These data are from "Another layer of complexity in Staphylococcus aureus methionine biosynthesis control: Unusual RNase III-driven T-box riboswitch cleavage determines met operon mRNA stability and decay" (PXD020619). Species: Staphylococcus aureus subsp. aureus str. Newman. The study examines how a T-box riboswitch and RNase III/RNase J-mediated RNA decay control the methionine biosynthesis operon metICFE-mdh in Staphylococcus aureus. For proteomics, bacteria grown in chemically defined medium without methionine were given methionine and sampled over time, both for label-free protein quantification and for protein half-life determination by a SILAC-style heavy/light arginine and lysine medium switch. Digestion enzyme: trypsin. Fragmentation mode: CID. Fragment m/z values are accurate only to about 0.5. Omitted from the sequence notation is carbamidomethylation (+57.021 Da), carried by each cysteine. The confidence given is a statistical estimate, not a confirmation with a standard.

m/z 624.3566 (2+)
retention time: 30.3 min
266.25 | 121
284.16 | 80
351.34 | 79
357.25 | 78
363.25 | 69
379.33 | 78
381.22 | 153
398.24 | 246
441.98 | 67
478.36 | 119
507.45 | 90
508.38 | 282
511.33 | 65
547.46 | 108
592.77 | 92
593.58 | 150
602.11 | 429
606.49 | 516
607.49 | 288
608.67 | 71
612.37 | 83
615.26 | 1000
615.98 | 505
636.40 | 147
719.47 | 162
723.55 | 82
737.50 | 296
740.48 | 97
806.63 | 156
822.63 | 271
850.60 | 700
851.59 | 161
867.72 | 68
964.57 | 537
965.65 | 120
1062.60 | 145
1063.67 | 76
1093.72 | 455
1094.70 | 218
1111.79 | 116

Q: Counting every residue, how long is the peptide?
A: It has 10 residues.

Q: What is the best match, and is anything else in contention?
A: {"R(+10.01)VIEQTINEK(+8.01)": "very high"}

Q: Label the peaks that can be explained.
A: 615.26 is p-H2O^2+; 850.60 is b7; 964.57 is b8; 1093.72 is b9; 737.50 is b6; 508.38 is b4; 398.24 is y3; 1094.70 is b9 iso1; 719.47 is b6-H2O; 851.59 is b7 iso1; 381.22 is y3-NH3; 636.40 is b5; 266.25 is b2; 965.65 is b8 iso1; 547.46 is b9^2+; 740.48 is y6; 612.37 is y5; 284.16 is y2; 351.34 is a3; 379.33 is b3; 511.33 is y4

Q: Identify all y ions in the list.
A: y2, y3, y4, y5 and y6.

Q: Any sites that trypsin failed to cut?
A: No site was missed.

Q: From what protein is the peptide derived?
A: Acetyl-coenzyme A carboxylase carboxyl transferase subunit beta (accD, A6QHN5), residues 234 to 243.

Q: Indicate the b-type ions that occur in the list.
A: b2, b3, b4, b5, b6, b7, b8 and b9.